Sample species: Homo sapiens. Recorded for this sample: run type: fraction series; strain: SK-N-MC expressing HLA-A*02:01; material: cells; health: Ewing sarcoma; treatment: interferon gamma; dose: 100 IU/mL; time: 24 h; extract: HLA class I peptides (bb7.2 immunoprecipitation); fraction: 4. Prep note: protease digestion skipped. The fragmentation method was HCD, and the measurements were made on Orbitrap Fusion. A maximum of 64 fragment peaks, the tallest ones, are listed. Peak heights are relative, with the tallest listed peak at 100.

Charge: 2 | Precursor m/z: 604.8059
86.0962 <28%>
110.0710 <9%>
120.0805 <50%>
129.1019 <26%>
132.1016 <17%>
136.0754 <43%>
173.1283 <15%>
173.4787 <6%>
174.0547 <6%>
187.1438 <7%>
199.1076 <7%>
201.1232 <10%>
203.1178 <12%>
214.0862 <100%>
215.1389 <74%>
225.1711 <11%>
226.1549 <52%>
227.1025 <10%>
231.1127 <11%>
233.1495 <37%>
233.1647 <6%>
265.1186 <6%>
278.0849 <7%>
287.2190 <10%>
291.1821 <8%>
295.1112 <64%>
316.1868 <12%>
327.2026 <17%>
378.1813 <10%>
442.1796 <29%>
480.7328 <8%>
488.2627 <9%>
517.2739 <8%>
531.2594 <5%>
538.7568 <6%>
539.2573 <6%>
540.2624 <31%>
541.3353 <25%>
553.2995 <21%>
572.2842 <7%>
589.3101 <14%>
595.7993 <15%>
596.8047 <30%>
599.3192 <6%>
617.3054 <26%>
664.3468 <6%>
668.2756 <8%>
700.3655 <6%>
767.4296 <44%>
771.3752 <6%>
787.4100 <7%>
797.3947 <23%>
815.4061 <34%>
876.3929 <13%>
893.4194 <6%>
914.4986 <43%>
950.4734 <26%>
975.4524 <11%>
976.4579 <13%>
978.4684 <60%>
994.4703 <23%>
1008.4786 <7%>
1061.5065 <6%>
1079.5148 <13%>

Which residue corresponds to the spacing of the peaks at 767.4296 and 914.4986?
gap=147.0690; residue=phenylalanine (F); residue mass=147.0684

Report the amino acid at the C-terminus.
Valine (V)

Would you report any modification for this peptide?
Yes. To be listed: oxidation on M2.

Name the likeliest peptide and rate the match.
FM(ox)FPEPKTPV
Confidence: 0.99
Other candidates: none

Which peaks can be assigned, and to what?
immonium F at 120.0805; y2 at 215.1389; b2-CH4SO at 231.1127; b2 at 295.1112; y3 at 316.1868; internal-PKT at 327.2026; b3-CH4SO at 378.1813; b3 at 442.1796; y5 at 541.3353; internal-PEPKT at 553.2995; prec-H2O++ at 595.7993; b5 at 668.2756; y7 at 767.4296; b7-NH3 at 876.3929; b7 at 893.4194; y8 at 914.4986; b8-H2O at 976.4579; b8 at 994.4703

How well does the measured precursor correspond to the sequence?
Error +2.1 ppm vs. calculated m/z 604.8046.